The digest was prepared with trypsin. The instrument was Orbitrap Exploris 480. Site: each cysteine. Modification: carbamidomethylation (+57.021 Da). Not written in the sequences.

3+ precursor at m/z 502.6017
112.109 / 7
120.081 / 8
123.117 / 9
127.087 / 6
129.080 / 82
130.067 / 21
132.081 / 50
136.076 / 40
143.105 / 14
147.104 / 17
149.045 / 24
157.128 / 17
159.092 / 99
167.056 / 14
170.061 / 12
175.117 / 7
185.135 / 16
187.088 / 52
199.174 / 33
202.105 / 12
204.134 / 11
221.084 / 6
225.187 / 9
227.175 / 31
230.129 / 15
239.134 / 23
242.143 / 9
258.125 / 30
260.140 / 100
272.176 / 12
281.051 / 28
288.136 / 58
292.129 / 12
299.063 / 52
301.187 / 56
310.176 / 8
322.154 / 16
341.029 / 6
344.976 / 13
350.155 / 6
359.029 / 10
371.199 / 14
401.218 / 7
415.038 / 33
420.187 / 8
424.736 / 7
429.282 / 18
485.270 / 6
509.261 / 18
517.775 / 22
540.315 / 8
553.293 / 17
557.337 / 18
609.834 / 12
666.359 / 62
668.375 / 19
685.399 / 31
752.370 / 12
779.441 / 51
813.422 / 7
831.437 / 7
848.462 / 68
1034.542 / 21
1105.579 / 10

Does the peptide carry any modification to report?
Negative.

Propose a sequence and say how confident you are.
- TWLAWYQQKPGK (prob. 0.99)

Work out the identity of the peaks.
260.140 → a2
159.092 → imm W
848.462 → y7
288.136 → b2
301.187 → y3
136.076 → imm Y
685.399 → y6
258.125 → int AW
517.775 → y8++
1034.542 → y8
668.375 → y6-NH3
429.282 → y4
557.337 → y5
509.261 → y8-NH3++
553.293 → y9++
230.129 → int AW-CO
292.129 → int YQ
609.834 → y10++
204.134 → y2
1105.579 → y9
420.187 → int YQQ
540.315 → y5-NH3
401.218 → b3
424.736 → y7++
831.437 → y7-NH3

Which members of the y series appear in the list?
y2, y3, y4, y5, y6, y7, y8, y9 and y10.